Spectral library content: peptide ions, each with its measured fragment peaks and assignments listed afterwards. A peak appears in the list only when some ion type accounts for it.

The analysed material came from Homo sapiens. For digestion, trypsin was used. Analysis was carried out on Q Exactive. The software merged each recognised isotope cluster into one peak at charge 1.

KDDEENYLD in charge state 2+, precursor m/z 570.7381
102.056 139 immonium E
134.045 157 y1+
136.076 999 immonium Y
247.128 121 y2+
617.243 69 b5+
714.258 195 b6-NH3+
731.284 234 b6+
877.322 67 b7-NH3+
894.346 191 b7+
Estimated probability: 99%